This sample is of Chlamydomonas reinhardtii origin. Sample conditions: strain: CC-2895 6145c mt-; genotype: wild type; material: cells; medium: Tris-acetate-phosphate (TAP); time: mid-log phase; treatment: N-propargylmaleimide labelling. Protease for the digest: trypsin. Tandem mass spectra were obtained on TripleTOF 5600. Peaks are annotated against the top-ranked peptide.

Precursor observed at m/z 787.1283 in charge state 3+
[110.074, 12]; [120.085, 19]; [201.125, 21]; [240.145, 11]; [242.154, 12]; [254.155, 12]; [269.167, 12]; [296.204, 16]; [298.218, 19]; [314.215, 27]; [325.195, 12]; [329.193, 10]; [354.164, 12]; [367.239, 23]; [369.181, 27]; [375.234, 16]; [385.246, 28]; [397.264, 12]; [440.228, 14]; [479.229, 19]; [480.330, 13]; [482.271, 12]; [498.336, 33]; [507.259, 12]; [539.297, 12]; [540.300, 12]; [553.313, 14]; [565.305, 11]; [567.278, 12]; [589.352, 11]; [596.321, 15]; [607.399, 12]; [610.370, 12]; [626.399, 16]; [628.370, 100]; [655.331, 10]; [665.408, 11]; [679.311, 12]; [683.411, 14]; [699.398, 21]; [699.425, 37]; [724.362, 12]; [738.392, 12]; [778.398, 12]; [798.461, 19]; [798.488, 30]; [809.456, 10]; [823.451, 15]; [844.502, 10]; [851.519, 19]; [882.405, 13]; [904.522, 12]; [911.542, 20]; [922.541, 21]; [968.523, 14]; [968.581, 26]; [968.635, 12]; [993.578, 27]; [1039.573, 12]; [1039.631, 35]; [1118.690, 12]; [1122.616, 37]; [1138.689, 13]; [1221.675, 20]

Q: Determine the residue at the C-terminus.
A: That is lysine (K).

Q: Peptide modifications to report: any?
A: No, none.

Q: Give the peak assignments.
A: {"b2": 201.125, "b4-H2O": 367.239, "int PGVD": 369.181, "b4": 385.246, "b5": 498.336, "y13-H2O 2+": 610.370, "b6": 626.399, "y6": 628.370, "b7-H2O": 665.408, "b7": 683.411, "y7": 699.398, "y8": 798.461, "b10-H2O": 904.522, "y9": 911.542, "b10": 922.541, "y10": 968.581, "b11": 993.578, "y11": 1039.631, "b12": 1122.616, "y12": 1138.689, "b13": 1221.675}

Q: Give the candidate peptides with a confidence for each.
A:
1. SLLALQGPAAAEVVAGLVAPGVDLK | 99%